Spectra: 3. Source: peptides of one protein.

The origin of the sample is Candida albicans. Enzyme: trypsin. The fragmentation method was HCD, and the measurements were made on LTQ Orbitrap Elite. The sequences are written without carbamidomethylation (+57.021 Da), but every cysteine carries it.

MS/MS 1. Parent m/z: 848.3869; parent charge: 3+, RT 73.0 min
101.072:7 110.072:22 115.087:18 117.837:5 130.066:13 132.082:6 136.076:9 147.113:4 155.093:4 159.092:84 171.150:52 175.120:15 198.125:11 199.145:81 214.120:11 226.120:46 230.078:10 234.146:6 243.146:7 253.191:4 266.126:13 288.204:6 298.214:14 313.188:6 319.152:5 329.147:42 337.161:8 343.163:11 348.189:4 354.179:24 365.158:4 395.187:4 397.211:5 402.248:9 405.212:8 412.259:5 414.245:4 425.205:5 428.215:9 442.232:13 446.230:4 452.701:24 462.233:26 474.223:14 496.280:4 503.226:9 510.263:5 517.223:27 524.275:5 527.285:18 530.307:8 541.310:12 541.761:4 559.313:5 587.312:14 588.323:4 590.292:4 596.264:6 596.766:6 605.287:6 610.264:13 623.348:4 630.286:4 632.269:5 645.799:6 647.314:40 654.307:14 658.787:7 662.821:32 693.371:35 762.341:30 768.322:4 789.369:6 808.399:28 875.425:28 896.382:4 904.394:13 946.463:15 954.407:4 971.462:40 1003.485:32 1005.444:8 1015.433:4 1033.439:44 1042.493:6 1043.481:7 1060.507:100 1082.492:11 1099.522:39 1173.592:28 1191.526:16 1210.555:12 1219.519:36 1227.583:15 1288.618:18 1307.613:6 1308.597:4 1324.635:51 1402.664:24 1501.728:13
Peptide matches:
* HQAHLSDDEWPQQYDYQNIR | 99%
Annotated peaks:
immonium Q: 101.072
immonium H: 110.072
immonium Y: 136.076
immonium W: 159.092
y(1)+: 175.120
int(PQ-CO): 198.125
int(PQ): 226.120
b(2)+: 266.126
y(2)+: 288.204
b(3)-H2O+: 319.152
b(3)+: 337.161
int(PQQ): 354.179
b(7)++: 395.187
y(3)+: 402.248
a(4)+: 446.230
b(8)++: 452.701
b(4)+: 474.223
b(9)++: 517.223
y(4)+: 530.307
a(5)+: 559.313
b(5)+: 587.312
y(9)-H2O++: 605.287
b(10)++: 610.264
int(PQQYD): 632.269
y(10)-NH3++: 654.307
b(11)++: 658.787
y(10)++: 662.821
y(5)+: 693.371
b(7)+: 789.369
y(6)+: 808.399
b(8)+: 904.394
y(7)+: 971.462
a(9)+: 1005.444
b(9)-H2O+: 1015.433
b(9)+: 1033.439
y(8)-NH3+: 1082.492
y(8)+: 1099.522
a(10)+: 1191.526
y(9)-NH3+: 1210.555
b(10)+: 1219.519
y(9)+: 1227.583
y(10)-NH3+: 1307.613
y(10)+: 1324.635

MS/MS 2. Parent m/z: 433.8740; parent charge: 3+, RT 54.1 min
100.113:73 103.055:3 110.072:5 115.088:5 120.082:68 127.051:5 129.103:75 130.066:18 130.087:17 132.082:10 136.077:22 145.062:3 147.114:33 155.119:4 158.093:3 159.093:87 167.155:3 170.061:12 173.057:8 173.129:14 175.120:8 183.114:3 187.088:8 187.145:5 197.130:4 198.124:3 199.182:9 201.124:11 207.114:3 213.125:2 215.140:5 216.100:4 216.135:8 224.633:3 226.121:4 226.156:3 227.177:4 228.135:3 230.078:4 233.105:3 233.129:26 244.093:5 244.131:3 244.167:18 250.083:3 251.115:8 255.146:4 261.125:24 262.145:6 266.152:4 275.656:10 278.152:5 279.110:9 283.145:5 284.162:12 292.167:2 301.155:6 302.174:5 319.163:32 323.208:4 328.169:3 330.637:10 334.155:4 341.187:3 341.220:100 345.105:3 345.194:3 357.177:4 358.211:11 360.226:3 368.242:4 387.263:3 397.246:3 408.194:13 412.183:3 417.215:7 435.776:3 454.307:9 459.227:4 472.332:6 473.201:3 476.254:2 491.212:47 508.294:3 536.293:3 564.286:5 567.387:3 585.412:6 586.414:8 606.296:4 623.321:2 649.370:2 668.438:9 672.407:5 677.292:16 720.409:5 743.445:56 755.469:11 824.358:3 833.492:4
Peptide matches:
* SKPYFWGDGDK | 99%
Annotated peaks:
immonium F: 120.082
y(1)-H2O+: 129.103
y(1)-NH3+: 130.087
immonium Y: 136.077
y(1)+: 147.114
immonium W: 159.093
b(2)-H2O+: 198.124
b(2)+: 216.135
int(GDG): 230.078
y(2)-H2O+: 244.131
y(3)-H2O+: 301.155
y(3)+: 319.163
y(6)-NH3++: 330.637
int(GDGD): 345.105
int(PYF): 408.194
b(4)-NH3+: 459.227
y(5)-H2O+: 473.201
b(4)+: 476.254
y(5)+: 491.212
int(KPYF): 536.293
b(5)-NH3+: 606.296
b(5)+: 623.321
y(6)+: 677.292
y(7)+: 824.358

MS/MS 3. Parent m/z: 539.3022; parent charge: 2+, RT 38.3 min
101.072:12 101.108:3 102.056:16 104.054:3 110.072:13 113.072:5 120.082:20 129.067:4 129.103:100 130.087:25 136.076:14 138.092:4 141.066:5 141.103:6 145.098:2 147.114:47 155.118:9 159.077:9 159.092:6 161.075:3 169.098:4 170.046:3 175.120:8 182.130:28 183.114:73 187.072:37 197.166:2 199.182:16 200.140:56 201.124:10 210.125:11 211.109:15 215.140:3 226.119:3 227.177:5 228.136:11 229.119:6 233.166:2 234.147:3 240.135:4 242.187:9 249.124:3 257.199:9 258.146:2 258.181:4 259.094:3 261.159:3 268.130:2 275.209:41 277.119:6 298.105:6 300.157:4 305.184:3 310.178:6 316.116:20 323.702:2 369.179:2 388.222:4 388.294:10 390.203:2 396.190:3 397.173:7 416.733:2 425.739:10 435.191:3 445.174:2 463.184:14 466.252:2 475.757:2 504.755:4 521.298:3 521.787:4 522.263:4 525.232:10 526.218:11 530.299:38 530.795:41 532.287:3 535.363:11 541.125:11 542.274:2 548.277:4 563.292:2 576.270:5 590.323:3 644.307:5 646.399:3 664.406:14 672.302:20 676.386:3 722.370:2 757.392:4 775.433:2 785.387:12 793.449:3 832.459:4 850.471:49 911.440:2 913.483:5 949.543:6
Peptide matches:
* QVGEEFIKK | 99%
Annotated peaks:
a(1)+: 101.072
immonium K: 101.108
immonium E: 102.056
immonium F: 120.082
y(1)-H2O+: 129.103
y(1)-NH3+: 130.087
y(1)+: 147.114
int(GE-CO): 159.077
int(GE): 187.072
a(2)+: 200.140
b(2)-H2O+: 210.125
b(2)-NH3+: 211.109
b(2)+: 228.136
int(FI-CO): 233.166
int(IK): 242.187
int(EF-CO): 249.124
y(2)-H2O+: 257.199
y(2)-NH3+: 258.181
int(EE): 259.094
int(FI): 261.159
b(3)-NH3+: 268.130
y(2)+: 275.209
int(EF): 277.119
int(GEE-H2O): 298.105
int(GEE): 316.116
y(5)-H2O++: 323.702
y(6)-H2O++: 388.222
y(3)+: 388.294
int(EFI): 390.203
b(4)-H2O+: 396.190
b(4)-NH3+: 397.173
y(7)-H2O++: 416.733
y(7)++: 425.739
int(GEEF): 463.184
b(8)++: 466.252
b(5)-H2O+: 525.232
b(5)-NH3+: 526.218
precursor-H2O++: 530.299
precursor-NH3++: 530.795
y(4)+: 535.363
y(5)-H2O+: 646.399
y(5)+: 664.406
b(6)-H2O+: 672.302
y(6)-H2O+: 775.433
b(7)-H2O+: 785.387
y(6)+: 793.449
y(7)-H2O+: 832.459
y(7)+: 850.471
b(8)-H2O+: 913.483
y(8)+: 949.543

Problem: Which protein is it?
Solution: Cytochrome c oxidase subunit (COX13, Q5ALV9).

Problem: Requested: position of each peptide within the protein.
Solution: QVGEEFIKK (34-42), HQAHLSDDEWPQQYDYQNIR (89-108), SKPYFWGDGDK (109-119).

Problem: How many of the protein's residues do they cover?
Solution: 40 out of 134 residues (30%).